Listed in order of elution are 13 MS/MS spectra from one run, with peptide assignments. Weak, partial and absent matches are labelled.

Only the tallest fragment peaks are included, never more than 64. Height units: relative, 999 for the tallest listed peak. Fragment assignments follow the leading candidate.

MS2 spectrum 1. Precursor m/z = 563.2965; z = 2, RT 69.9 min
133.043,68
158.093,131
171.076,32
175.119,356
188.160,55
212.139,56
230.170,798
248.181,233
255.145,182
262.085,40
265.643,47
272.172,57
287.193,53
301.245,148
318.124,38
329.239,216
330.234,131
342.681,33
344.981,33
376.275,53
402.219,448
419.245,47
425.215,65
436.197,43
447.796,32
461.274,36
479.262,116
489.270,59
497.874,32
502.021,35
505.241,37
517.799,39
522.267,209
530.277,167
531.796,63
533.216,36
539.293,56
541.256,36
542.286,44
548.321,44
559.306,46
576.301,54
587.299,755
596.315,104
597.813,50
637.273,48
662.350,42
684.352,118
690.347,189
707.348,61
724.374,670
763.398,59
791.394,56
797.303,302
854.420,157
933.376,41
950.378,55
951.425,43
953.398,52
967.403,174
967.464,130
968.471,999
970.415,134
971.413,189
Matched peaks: y1 (175.119); y2 (272.172); y5 (539.293); y6 (596.315); y7 (724.374); b1 (287.193); b2 (402.219); b3 (530.277); b4 (587.299); b5 (684.352); b7 (854.420); y1-NH3 (158.093); y2-NH3 (255.145); y4-NH3 (425.215); y5-NH3 (522.267); y7-NH3 (707.348); a4 (559.306); int. P[+15.9949]G (171.076); tag ion (230.170)
Assignment: [+229.1629]-GDQGPP[+15.9949]GPR, probability 0.75

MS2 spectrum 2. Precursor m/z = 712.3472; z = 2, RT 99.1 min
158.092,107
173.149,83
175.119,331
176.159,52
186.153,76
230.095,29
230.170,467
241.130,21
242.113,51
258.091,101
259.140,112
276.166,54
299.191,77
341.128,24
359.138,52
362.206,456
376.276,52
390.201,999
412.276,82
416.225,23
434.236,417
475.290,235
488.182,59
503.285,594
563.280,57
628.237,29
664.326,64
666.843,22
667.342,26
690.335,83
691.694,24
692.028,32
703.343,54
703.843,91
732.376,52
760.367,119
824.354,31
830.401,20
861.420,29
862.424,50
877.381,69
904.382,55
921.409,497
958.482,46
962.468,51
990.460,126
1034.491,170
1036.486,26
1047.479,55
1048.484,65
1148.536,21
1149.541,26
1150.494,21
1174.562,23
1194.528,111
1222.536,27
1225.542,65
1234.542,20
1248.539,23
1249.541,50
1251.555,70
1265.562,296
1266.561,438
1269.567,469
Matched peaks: y1 (175.119); y2 (276.166); y4 (434.236); y5 (563.280); y6 (664.326); y7 (824.354); y8 (921.409); y9 (1034.491); b1 (390.201); b2 (503.285); b4 (760.367); b5 (861.420); b6 (990.460); b7 (1047.479); b8 (1148.536); y1-NH3 (158.092); y2-NH3 (259.140); y4-H2O (416.225); y8-NH3 (904.382); a1 (362.206); a2 (475.290); a4 (732.376); a6 (962.468); precursor-H2O²⁺ (703.343); int. PC[+57.0215]-CO (230.095); int. PC[+57.0215] (258.091); int. PC[+57.0215]T-H2O (341.128); int. PC[+57.0215]T (359.138); int. PC[+57.0215]TE (488.182); tag ion (230.170); precursor-H2O²⁺ isotope (703.843); b7 isotope (1048.484); b8 isotope (1149.541)
Assignment: [+229.1629]-C[+57.0215]LPC[+57.0215]TEGTTR, probability 0.99

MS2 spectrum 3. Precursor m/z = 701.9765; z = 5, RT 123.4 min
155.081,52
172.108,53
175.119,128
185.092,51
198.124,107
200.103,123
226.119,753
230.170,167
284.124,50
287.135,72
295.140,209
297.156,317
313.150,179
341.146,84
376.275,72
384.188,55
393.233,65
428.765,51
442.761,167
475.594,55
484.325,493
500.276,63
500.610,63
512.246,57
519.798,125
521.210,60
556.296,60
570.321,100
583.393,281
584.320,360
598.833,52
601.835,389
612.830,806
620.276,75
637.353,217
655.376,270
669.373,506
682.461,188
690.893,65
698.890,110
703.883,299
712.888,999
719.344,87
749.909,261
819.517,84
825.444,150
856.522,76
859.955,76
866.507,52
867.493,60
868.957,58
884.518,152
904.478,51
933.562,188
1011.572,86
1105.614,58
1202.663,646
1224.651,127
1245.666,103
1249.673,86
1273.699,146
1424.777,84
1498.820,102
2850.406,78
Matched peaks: y1 (175.119); y4 (484.325); y5 (583.393); y6 (682.461); y7 (819.517); y8 (933.562); y10 (1105.614); y11 (1202.663); y11²⁺ (601.835); y12 (1273.699); y12²⁺ (637.353); y14 (1498.820); y14²⁺ (749.909); y14³⁺ (500.276); b7 (884.518); b7²⁺ (442.761); b9²⁺ (519.798); b10²⁺ (584.320); b11 (1224.651); b11²⁺ (612.830); b12²⁺ (669.373); b13 (1424.777); b13²⁺ (712.888); b15²⁺ (825.444); b16²⁺ (868.957); b17²⁺ (904.478); b7-H2O (866.507); b7-NH3 (867.493); b13-H2O²⁺ (703.883); b16-H2O²⁺ (859.955); a7 (856.522); int. GP (155.081); int. AQ-CO (172.108); int. PS (185.092); int. PQ-CO (198.124); int. AQ (200.103); int. PQ (226.119); int. PGE (284.124); int. QSA (287.135); int. SPQ-H2O (295.140); int. QAP (297.156); int. SPQ (313.150); int. PGEG (341.146); int. PQSA (384.188); int. PQSAQ (512.246); int. PGDNH (521.210); int. PGDNHV (620.276); tag ion (230.170); y14³⁺ isotope (500.610)
Assignment: [+229.1629]-RVASGPSPGEGISPQSAQAPQAPGDNHVVPVLR picked at isotope +1, probability 0.98

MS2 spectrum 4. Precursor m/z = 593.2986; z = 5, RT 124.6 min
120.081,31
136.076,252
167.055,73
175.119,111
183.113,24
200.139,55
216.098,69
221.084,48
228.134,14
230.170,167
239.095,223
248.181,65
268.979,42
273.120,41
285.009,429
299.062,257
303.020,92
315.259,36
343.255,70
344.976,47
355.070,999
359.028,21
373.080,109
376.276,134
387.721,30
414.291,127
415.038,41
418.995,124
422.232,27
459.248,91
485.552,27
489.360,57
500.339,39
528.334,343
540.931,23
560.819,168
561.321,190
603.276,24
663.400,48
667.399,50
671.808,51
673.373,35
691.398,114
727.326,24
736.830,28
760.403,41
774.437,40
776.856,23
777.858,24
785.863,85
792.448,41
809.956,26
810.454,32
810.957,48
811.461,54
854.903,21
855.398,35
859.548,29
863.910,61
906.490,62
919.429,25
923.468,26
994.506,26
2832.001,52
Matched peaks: y1 (175.119); y9²⁺ (603.276); y10²⁺ (671.808); y12²⁺ (785.863); y14²⁺ (863.910); b1 (343.255); b2 (414.291); b3 (528.334); b4 (691.398); b5 (792.448); b6 (906.490); y11-H2O²⁺ (727.326); y12-H2O²⁺ (776.856); y14-H2O²⁺ (854.903); y14-NH3²⁺ (855.398); y15-NH3²⁺ (919.429); b5-H2O (774.437); a1 (315.259); a3 (500.339); a4 (663.400); int. SQG (273.120); imm(Y) (136.076); tag ion (230.170)
Assignment: [+229.1629]-LANYTNLSQGVVEHEEDEESRRR picked at isotope +2, probability 0.95

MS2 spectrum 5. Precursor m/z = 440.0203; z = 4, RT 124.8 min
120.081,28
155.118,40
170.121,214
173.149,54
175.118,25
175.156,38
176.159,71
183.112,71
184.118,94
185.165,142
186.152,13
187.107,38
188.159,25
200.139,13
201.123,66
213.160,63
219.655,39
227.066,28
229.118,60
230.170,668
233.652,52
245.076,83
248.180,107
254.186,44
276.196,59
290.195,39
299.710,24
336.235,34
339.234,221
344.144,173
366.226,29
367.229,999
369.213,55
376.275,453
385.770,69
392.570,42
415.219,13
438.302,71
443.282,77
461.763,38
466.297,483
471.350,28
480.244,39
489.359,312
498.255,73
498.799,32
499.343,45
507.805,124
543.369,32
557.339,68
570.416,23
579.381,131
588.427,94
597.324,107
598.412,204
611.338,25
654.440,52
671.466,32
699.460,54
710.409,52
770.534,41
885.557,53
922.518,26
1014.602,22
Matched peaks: y1 (376.275); y2 (489.359); y3 (588.427); b1 (367.229); b1²⁺ (184.118); b2 (466.297); b2²⁺ (233.652); b3 (579.381); b3²⁺ (290.195); b6 (922.518); b6²⁺ (461.763); y2-H2O (471.350); y3-H2O (570.416); y4-CH4SO (671.466); y5-CH4SO (770.534); y6-CH4SO (885.557); y7-CH4SO (1014.602); a1 (339.234); a2 (438.302); int. VL-CO (185.165); int. VE-CO (201.123); int. VL (213.160); int. ED-H2O (227.066); int. VE (229.118); int. ED (245.076); int. VED (344.144); tag ion (230.170)
Assignment: [+229.1629]-HVLVEDVM[+15.9949]VLK[+229.1629] picked at isotope +1, probability 0.90

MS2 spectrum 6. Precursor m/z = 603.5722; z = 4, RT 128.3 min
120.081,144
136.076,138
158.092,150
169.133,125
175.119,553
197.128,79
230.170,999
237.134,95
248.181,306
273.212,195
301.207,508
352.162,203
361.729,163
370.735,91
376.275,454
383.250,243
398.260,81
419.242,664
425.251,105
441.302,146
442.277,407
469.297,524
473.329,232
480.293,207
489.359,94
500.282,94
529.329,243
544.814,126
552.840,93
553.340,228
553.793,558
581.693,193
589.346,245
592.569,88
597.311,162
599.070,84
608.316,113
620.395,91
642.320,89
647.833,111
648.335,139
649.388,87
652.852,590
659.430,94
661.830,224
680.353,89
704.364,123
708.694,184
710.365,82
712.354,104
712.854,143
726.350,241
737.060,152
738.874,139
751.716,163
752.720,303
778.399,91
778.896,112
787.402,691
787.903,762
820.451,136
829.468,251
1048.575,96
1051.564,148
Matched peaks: y1 (175.119); y4 (442.277); y5 (589.346); y8²⁺ (480.293); y9²⁺ (544.814); y11²⁺ (652.852); y12²⁺ (710.365); y13²⁺ (738.874); y14²⁺ (787.402); b1 (301.207); b2 (398.260); b3 (469.297); b5²⁺ (361.729); b6²⁺ (419.242); b9²⁺ (553.793); b10²⁺ (597.311); b11²⁺ (661.830); b12²⁺ (726.350); y1-NH3 (158.092); y4-NH3 (425.251); y7-NH3 (829.468); y14-H2O²⁺ (778.399); b6-NH3 (820.451); a1 (273.212); a3 (441.302); precursor-NH3⁴⁺ (599.070); int. ELTR (500.282); imm(F) (120.081); tag ion (230.170); y14-H2O²⁺ isotope (778.896); y14²⁺ isotope (787.903)
Assignment: [+229.1629]-APAPRDPGDSEELTRFPGLR picked at isotope +1, probability 0.99

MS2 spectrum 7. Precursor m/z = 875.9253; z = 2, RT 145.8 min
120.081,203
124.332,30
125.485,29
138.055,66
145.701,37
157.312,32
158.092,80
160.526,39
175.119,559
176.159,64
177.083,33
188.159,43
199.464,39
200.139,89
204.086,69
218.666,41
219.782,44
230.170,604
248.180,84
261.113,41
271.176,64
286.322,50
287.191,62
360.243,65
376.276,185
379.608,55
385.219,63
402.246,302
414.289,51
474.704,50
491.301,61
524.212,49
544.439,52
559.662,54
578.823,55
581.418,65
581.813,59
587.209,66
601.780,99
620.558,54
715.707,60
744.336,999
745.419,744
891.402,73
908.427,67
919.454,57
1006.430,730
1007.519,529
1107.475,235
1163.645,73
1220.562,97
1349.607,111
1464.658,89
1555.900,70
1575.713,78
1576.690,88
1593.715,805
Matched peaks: y1 (175.119); y3 (402.246); y6 (745.419); y8 (1007.519); y13 (1464.658); b1 (287.191); b6 (744.336); b7 (891.402); b8 (1006.430); b9 (1107.475); b10 (1220.562); b11 (1349.607); y1-NH3 (158.092); y2-NH3 (271.176); y3-NH3 (385.219); a2 (360.243); imm(F) (120.081); tag ion (230.170)
Assignment: [+229.1629]-GTD[-18.0106]SGDFDTLENLR, probability 0.30 / [+229.1629]-GTDSGD[-18.0106]FDTLENLR, probability 0.30 / [+229.1629]-GTDS[-18.0106]GDFDTLENLR, probability 0.15 / [+229.1629]-GT[-18.0106]DSGDFDTLENLR, probability 0.05
The doubt is over which residue is modified.

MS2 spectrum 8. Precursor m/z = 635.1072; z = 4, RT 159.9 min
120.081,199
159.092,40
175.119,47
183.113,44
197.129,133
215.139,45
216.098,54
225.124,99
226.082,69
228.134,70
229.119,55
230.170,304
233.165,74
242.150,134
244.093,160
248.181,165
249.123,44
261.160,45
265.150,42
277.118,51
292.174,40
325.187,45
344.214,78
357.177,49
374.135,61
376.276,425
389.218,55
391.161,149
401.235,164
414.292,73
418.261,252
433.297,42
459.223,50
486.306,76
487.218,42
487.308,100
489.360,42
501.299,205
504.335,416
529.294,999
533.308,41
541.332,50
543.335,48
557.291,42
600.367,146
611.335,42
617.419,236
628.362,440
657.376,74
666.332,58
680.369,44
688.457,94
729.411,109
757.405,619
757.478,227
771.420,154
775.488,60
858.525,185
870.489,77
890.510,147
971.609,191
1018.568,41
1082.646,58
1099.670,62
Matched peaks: y1 (376.276); y2 (504.335); y3 (617.419); y4 (688.457); y5 (775.488); b1 (344.214); b2 (401.235); b3 (529.294); b4 (628.362); b5 (757.405); b6 (870.489); y2-NH3 (487.308); y5-H2O (757.478); y6-CH4SO (858.525); y7-CH4SO (971.609); y8-CH4SO (1099.670); b4-NH3 (611.335); a3 (501.299); a4 (600.367); a5 (729.411); int. NE-CO (216.098); int. NE-H2O (226.082); int. QV (228.134); int. VE (229.119); int. FL-CO (233.165); int. LQ (242.150); int. NE (244.093); int. EF-CO (249.123); int. FL (261.160); int. EF (277.118); int. QVE (357.177); int. FLQ (389.218); int. NEF (391.161); imm(F) (120.081); tag ion (230.170)
Assignment: [+229.1629]-NGQVELNEFLQLM[+15.9949]SAIQK[+229.1629] picked at isotope +1, probability 0.90

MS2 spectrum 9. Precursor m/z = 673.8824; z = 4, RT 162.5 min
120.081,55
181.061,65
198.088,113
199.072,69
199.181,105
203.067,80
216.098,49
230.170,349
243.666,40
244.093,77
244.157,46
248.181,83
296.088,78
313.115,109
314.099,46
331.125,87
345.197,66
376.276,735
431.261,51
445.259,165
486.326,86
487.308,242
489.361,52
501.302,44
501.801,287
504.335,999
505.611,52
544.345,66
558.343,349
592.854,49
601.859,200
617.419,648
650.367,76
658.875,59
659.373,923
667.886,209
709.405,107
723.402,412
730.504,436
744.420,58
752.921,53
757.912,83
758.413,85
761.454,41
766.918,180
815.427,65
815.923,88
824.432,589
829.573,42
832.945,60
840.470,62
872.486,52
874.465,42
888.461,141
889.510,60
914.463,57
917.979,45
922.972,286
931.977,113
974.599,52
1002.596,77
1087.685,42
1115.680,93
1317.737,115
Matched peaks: y1 (376.276); y2 (504.335); y3 (617.419); y4 (730.504); y5 (829.573); b1 (345.197); b2 (501.302); b4 (761.454); b5 (889.510); b5²⁺ (445.259); b6 (1002.596); b6²⁺ (501.801); b7 (1115.680); b7²⁺ (558.343); b8²⁺ (601.859); b9 (1317.737); b9²⁺ (659.373); b10²⁺ (723.402); b11²⁺ (766.918); b12²⁺ (824.432); b13²⁺ (888.461); b14²⁺ (931.977); y2-H2O (486.326); y2-NH3 (487.308); y2-NH3²⁺ (244.157); b4-NH3 (744.420); b5-NH3 (872.486); b8-H2O²⁺ (592.854); b9-H2O²⁺ (650.367); b11-H2O²⁺ (757.912); b12-H2O²⁺ (815.427); b12-NH3²⁺ (815.923); b14-H2O²⁺ (922.972); a6 (974.599); a7 (1087.685); int. QS-H2O (198.088); int. SD (203.067); int. QS (216.098); int. DQ (244.093); int. SDQ-H2O (313.115); int. SDQ (331.125); imm(F) (120.081); tag ion (230.170); b11-H2O²⁺ isotope (758.413)
Assignment: [+229.1629]-DRFIQLLSDQSDQSVLIQK[+229.1629] picked at isotope +1, probability 0.99

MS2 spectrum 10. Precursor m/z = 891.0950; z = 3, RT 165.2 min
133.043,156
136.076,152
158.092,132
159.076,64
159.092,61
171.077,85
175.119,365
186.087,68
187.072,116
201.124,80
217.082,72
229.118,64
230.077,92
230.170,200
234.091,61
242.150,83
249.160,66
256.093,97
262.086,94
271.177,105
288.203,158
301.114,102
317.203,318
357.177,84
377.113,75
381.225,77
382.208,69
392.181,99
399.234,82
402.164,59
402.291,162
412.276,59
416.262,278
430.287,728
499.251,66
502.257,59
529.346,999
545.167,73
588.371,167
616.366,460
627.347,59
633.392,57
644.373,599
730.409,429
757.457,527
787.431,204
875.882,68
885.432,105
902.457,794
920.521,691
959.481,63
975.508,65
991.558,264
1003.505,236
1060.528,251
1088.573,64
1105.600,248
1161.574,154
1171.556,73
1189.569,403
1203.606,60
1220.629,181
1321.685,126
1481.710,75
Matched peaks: y1 (175.119); y2 (288.203); y3 (416.262); y4 (529.346); y5 (644.373); y6 (757.457); y7 (920.521); y8 (991.558); y9 (1105.600); y10 (1220.629); y11 (1321.685); y12 (1481.710); b1 (317.203); b2 (430.287); b3 (616.366); b4 (730.409); b5 (787.431); b6 (902.457); b7 (1003.505); b8 (1060.528); b9 (1189.569); y1-NH3 (158.092); y2-NH3 (271.177); y3-NH3 (399.234); y5-NH3 (627.347); y9-NH3 (1088.573); y10-NH3 (1203.606); b2-H2O (412.276); b6-NH3 (885.432); b9-H2O (1171.556); a2 (402.291); a3 (588.371); a7 (975.508); a9 (1161.574); int. TG (159.076); int. NA (186.087); int. GE (187.072); int. ID-CO (201.124); int. DT (217.082); int. ID (229.118); int. DN (230.077); int. C[+57.0215]T-CO (234.091); int. IQ (242.150); int. C[+57.0215]T (262.086); int. DNA (301.114); int. DIQ (357.177); int. C[+57.0215]TD (377.113); int. YID (392.181); int. TDNA (402.164); imm(C(cam)) (133.043); imm(Y) (136.076); imm(W) (159.092); tag ion (230.170)
Assignment: [+229.1629]-SLWNGDTGEC[+57.0215]TDNAYIDIQLR picked at isotope +1, probability 0.99

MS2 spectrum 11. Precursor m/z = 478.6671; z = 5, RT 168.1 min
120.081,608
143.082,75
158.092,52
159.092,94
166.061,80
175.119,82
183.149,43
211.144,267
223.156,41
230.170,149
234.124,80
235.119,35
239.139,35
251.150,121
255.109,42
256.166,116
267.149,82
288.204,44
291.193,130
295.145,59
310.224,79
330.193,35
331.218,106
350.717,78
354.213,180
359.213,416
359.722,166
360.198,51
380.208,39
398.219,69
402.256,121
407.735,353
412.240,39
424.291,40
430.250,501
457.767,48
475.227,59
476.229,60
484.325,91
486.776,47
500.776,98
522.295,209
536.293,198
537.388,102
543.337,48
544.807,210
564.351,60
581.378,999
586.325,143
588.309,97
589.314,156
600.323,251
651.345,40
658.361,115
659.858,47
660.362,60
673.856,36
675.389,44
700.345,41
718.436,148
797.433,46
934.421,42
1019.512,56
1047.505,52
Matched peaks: y1 (175.119); y2 (288.204); b1 (359.213); b2 (430.250); b3 (543.337); b4 (658.361); b5²⁺ (407.735); b6²⁺ (500.776); b7²⁺ (536.293); b8²⁺ (600.323); b9²⁺ (673.856); y1-NH3 (158.092); y4-CH4SO (484.325); y5-CH4SO (581.378); y6-CH4SO (718.436); b2-H2O (412.240); b5-NH3 (797.433); a1 (331.218); a2 (402.256); int. FIH (398.219); imm(F) (120.081); imm(W) (159.092); tag ion (230.170)
Assignment: [+229.1629]-EALDRWAQFFIHPLM[+15.9949]IR picked at isotope +1, probability 0.85 / [+229.1629]-EALDRWAQFFIHP[+15.9949]LMIR picked at isotope +1, probability 0.05
The doubt is over which residue is modified.

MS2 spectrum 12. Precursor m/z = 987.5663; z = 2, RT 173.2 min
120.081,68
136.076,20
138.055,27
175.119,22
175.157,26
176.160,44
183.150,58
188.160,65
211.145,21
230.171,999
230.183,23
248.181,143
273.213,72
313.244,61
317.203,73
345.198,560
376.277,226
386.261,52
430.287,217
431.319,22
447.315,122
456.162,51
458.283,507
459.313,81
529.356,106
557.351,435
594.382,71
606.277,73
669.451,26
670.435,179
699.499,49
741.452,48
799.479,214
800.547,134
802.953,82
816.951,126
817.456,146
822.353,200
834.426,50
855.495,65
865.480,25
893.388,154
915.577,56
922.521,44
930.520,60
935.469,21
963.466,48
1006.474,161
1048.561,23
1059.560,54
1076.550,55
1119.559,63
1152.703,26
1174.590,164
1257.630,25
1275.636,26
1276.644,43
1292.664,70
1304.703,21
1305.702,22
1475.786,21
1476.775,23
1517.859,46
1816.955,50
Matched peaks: y4 (699.499); y5 (800.547); y6 (915.577); y9 (1304.703); b1 (345.198); b2 (458.283); b3 (557.351); b4 (670.435); b5 (799.479); b6 (930.520); b7 (1059.560); b8 (1174.590); b9 (1275.636); b10²⁺ (816.951); b11²⁺ (865.480); b9-H2O (1257.630); a1 (317.203); a2 (430.287); a3 (529.356); int. PL-CO (183.150); int. PL (211.145); int. TK[+229.1629]-CO (431.319); int. TK[+229.1629] (459.313); int. TK[+229.1629]PL (669.451); tag ion (230.171); b10²⁺ isotope (817.456); y9 isotope (1305.702)
Assignment: [+229.1629]-DIVIEMEDTK[+229.1629]PLL, probability 0.99

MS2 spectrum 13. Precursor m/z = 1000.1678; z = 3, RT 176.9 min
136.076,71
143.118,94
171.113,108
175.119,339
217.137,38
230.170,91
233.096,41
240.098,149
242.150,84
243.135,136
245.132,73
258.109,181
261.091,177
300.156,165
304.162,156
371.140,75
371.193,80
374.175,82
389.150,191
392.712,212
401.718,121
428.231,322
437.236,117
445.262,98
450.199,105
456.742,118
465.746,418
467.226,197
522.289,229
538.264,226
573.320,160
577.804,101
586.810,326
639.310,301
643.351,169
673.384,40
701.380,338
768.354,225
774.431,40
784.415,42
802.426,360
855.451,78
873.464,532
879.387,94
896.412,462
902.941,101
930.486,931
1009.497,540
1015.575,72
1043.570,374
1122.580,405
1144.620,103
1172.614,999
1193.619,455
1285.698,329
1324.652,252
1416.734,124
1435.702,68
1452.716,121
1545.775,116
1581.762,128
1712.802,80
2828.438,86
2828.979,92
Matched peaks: y1 (175.119); y2 (304.162); y3 (467.226); y4 (538.264); y5 (639.310); y6 (768.354); y7 (896.412); y8 (1009.497); y9 (1122.580); y10 (1193.619); y11 (1324.652); y12 (1452.716); y13 (1581.762); y14 (1712.802); b2 (445.262); b3 (573.320); b4 (701.380); b5 (802.426); b6 (873.464); b7 (930.486); b8 (1043.570); b9 (1172.614); b10 (1285.698); b11 (1416.734); b12 (1545.775); y3-NH3 (450.199); y7-NH3 (879.387); y12-NH3 (1435.702); b2-NH3 (428.231); b5-H2O (784.415); b6-H2O (855.451); a4 (673.384); a5 (774.431); a8 (1015.575); a9 (1144.620); int. GL-CO (143.118); int. GL (171.113); int. IM-CO (217.137); int. ME-CO (233.096); int. EQ-H2O (240.098); int. LQ (242.150); int. LE (243.135); int. IM (245.132); int. EQ (258.109); int. ME (261.091); int. GLE (300.156); int. MEQ-H2O (371.140); int. LQE (371.193); int. EIM (374.175); int. MEQ (389.150); imm(Y) (136.076); tag ion (230.170)
Assignment: [+229.1629]-TNQQTAGLEIMEQMALLQETAYER picked at isotope +1, probability 0.99

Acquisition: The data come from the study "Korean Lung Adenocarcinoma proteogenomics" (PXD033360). Sample organism: Homo sapiens. Sample conditions: material: lung tissue; clinical group: never-smoker lung adenocarcinoma without EGFR or ALK alteration; extract: tryptic peptides, high-pH reversed-phase fraction, global proteome; fraction: 9. Digested with trypsin. MS instrument: Q Exactive | fragmentation: HCD.